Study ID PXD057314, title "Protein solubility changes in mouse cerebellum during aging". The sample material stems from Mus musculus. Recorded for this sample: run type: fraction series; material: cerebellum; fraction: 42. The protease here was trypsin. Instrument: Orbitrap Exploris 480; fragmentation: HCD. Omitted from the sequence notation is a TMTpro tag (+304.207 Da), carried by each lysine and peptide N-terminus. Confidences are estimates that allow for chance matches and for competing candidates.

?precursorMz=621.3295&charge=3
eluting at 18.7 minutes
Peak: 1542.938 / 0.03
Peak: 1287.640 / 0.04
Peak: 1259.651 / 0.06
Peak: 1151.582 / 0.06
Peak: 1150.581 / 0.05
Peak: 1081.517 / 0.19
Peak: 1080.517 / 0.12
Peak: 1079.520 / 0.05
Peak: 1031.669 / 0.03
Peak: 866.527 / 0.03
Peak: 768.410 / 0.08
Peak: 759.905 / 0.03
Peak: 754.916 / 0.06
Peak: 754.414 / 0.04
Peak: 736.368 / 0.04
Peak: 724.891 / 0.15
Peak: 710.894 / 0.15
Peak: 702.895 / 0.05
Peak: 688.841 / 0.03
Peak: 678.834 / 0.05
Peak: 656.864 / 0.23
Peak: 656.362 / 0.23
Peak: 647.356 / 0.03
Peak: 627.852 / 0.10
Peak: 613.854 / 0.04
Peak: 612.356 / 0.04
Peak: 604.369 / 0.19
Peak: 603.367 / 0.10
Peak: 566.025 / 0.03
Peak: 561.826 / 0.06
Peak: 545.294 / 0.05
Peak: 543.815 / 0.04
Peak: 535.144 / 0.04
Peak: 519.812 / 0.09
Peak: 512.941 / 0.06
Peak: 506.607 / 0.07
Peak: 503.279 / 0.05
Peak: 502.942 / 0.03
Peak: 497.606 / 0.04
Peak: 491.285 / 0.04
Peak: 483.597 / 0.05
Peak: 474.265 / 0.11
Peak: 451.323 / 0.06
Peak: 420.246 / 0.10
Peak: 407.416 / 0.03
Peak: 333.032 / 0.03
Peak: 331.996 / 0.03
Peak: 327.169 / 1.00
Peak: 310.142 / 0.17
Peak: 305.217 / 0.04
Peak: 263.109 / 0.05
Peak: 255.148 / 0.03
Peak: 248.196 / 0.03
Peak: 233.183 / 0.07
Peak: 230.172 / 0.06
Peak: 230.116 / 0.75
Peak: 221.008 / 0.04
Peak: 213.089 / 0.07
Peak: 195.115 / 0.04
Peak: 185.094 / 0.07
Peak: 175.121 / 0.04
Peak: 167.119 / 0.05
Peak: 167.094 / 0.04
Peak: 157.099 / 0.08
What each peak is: 230.12 is y2; 327.17 is y3; 420.25 is b1; 491.29 is b2; 519.81 is b4++; 627.85 is b6++; 656.36 is b7++; 724.89 is b8++; 768.41 is b9++; 213.09 is y2-NH3; 310.14 is y3-NH3; 647.36 is b7-H2O++; 157.10 is int. SP-CO; 167.12 is int. PP-CO; 185.09 is int. SP; 195.12 is int. PP; 305.22 is intact tag; 656.86 is b7++ isotope
Candidates:
1. DAKDSEGHSPPN [99%]
Modified residues: only the fixed ones | Molecular formula: C66[13C]14H126N18[15N]4O28 | Calculated monoisotopic mass: 1860.9463 Da | Precursor mass error: +10.9 ppm | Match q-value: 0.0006